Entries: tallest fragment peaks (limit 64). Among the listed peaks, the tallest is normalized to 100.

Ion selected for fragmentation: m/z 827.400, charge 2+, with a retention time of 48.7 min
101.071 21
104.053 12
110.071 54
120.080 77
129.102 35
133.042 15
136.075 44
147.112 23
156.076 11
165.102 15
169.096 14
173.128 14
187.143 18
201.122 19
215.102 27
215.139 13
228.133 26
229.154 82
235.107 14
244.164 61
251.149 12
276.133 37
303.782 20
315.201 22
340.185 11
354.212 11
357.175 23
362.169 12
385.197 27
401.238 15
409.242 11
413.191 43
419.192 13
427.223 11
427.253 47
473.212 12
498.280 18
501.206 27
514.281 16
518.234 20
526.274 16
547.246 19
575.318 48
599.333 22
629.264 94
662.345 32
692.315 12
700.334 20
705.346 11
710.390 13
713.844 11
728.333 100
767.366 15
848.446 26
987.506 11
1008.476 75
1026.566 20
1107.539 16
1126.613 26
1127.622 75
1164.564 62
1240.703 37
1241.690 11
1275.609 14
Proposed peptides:
#1 VDFQGVC[Carbamidomethyl]SVSPYAPK | 99%
Molecular formula: C74H112N18O23S
Monoisotopic mass: 1652.7868 Da
Bond coverage: 11 of 14
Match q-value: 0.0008
Protein match: Uncharacterized protein LOC116286765 (LOC116286765, A0A6P8H0H0)
Neutral mass: 1652.785 Da
Residues the ladder does not order: V1-D2, S8-V9, P11-Y12
Peak annotations: 101.071 Imm-Q, 120.080 Imm-F, 129.102 y1-H2O, 133.042 Imm-C(cam), 136.075 Imm-Y, 147.112 y1, 215.102 b2, 244.164 y2, 315.201 y3, 362.169 b3, 419.192 int(SPYA), 547.246 b5, 575.318 y5, 662.345 y6, 848.446 y8, 1008.476 y9, 1107.539 y10, 1164.564 y11, 1275.609 y12-NH3

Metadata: The sample originates from Actinia fragacea. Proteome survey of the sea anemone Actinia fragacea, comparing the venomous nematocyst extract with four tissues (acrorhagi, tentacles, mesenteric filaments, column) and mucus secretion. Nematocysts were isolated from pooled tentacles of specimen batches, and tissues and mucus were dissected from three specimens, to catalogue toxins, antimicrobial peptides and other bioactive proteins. Conditions of this sample: extract: SDT buffer protein extract, trypsin digest. Proteolytic enzyme: trypsin. The fragmentation method was HCD, and the measurements were made on Q Exactive HF.